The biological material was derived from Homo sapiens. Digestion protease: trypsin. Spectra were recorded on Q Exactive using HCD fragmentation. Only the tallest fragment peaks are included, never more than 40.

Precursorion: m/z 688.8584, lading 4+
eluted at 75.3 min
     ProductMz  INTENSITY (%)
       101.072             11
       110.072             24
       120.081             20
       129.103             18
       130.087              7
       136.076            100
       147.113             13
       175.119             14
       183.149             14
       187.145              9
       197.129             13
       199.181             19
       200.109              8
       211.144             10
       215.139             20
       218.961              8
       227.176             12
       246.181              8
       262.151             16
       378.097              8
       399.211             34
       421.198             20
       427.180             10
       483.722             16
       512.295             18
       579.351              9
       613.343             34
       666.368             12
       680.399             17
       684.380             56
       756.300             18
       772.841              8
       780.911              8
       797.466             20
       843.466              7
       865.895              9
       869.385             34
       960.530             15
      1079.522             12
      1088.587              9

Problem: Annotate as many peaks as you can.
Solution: 101.07 -> imm Q, 110.07 -> imm H, 136.08 -> imm Y, 175.12 -> y1, 183.15 -> LP-CO internal, 187.15 -> LT-CO internal, 197.13 -> LT-H2O internal, 199.18 -> LL-CO internal, 200.11 -> y3++, 211.14 -> LP internal, 215.14 -> LT internal, 227.18 -> LL internal, 262.15 -> y2, 378.10 -> b3, 399.21 -> y3, 483.72 -> b8++, 512.30 -> y4, 613.34 -> y5, 684.38 -> y6, 756.30 -> b6, 780.91 -> y12++, 797.47 -> y7, 869.39 -> b7, 960.53 -> y8, 1079.52 -> b9, 1088.59 -> y9

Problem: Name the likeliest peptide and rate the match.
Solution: DDM[+15.9949]IHQLPLLTEK[+114.0429]QYIATIHSR (prob. 99%)

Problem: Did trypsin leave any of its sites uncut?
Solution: None present.

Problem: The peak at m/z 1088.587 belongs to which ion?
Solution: The identity of the m/z 1088.587 peak is y9: the last 9 residues (QYIATIHSR), charge 1+.

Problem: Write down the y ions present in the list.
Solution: y1, y2, y3, y4, y5, y6, y7, y8, y9 and y12.

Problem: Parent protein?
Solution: Nuclear pore complex protein Nup205 (NUP205, Q92621), residues 292 to 313.